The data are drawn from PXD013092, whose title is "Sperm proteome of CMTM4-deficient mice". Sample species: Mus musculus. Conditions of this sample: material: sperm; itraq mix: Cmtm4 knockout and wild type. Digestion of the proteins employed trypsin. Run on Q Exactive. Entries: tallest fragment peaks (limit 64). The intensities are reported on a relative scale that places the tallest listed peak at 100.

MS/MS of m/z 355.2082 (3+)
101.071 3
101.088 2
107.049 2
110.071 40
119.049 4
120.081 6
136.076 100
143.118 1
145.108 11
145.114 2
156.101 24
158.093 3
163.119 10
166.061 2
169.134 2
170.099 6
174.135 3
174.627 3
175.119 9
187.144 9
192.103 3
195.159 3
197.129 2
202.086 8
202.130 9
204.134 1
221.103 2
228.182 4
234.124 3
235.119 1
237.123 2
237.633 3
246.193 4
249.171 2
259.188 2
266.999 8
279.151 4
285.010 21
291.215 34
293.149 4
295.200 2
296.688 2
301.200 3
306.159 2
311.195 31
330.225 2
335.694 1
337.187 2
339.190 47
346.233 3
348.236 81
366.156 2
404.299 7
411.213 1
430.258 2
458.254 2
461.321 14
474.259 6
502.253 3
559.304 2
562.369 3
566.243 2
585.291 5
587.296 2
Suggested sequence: (itraq4)-GHYTIGK(itraq4) - near certain
Mods: an iTRAQ 4-plex tag on the N-terminus and an iTRAQ 4-plex tag on K7; Theoretical neutral mass: 1062.6066 Da; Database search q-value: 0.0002; Order not fixed by the main ion series: none
Explained peaks:
101.071 3 unassigned
101.088 2 unassigned
107.049 2 unassigned
110.071 40 H immonium
119.049 4 unassigned
120.081 6 unassigned
136.076 100 Y immonium
143.118 1 unassigned
145.108 11 intact tag
145.114 2 unassigned
156.101 24 unassigned
158.093 3 unassigned
163.119 10 unassigned
166.061 2 unassigned
169.134 2 unassigned
170.099 6 b2++
174.135 3 a1
174.627 3 unassigned
175.119 9 unassigned
187.144 9 unassigned
192.103 3 unassigned
195.159 3 unassigned
197.129 2 unassigned
202.086 8 unassigned
202.130 9 b1
204.134 1 unassigned
221.103 2 unassigned
228.182 4 unassigned
234.124 3 unassigned
235.119 1 unassigned
237.123 2 unassigned
237.633 3 unassigned
246.193 4 unassigned
249.171 2 unassigned
259.188 2 unassigned
266.999 8 unassigned
279.151 4 unassigned
285.010 21 unassigned
291.215 34 y1
293.149 4 b4-H2O++
295.200 2 unassigned
296.688 2 unassigned
301.200 3 unassigned
306.159 2 unassigned
311.195 31 a2
330.225 2 y2-H2O
335.694 1 unassigned
337.187 2 unassigned
339.190 47 b2
346.233 3 unassigned
348.236 81 y2
366.156 2 unassigned
404.299 7 unassigned
411.213 1 unassigned
430.258 2 unassigned
458.254 2 unassigned
461.321 14 y3
474.259 6 a3
502.253 3 b3
559.304 2 unassigned
562.369 3 y4
566.243 2 unassigned
585.291 5 b4-H2O
587.296 2 unassigned